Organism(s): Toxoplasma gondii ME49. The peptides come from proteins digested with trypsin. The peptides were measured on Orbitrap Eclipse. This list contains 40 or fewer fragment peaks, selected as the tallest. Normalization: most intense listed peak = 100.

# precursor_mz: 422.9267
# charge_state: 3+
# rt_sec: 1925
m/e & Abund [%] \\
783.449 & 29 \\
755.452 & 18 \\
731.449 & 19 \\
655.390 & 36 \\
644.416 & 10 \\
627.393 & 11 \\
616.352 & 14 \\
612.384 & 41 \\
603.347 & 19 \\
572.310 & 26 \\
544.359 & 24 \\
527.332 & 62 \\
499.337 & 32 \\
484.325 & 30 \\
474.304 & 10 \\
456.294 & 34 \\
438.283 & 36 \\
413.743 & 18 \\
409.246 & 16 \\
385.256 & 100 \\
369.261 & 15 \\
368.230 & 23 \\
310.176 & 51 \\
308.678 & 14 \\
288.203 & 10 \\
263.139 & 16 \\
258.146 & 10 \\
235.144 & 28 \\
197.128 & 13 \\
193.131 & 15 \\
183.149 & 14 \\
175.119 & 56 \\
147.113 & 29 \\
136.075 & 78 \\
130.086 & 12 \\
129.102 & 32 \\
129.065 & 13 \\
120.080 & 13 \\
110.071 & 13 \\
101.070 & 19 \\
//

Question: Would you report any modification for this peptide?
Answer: The answer is no.

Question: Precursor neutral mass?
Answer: With 1.00728 as the proton mass, (m/z − 1.00728) × 3 = 1265.758 Da.

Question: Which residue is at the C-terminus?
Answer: Arginine, i.e. R.

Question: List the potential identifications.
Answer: RVLSAQQVPLR (prob. 0.99)

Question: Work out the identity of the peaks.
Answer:
385.256: y3+
527.332: b5+
175.119: y1+
612.384: y5+
655.390: b6+
438.283: b4-H2O+
456.294: b4+
499.337: a5+
484.325: y4+
783.449: b7+
368.230: y3-NH3+
101.070: immonium Q
755.452: a7+
369.261: b3+
193.131: y3++
197.128: int(VP)
120.080: b2-NH3++
627.393: a6+
288.203: y2+

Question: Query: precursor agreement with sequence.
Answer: A theoretical m/z of 422.9262 puts the error at +1.2 ppm.

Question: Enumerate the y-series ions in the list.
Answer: y1, y2, y3, y4 and y5.

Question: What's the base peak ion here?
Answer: For m/z 385.256, the assignment is y3+: the last 3 residues (PLR), charge 1+.

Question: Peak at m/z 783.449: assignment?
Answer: The annotation at m/z 783.449 is b7+, which stands for the first 7 residues (RVLSAQQ), charge 1+.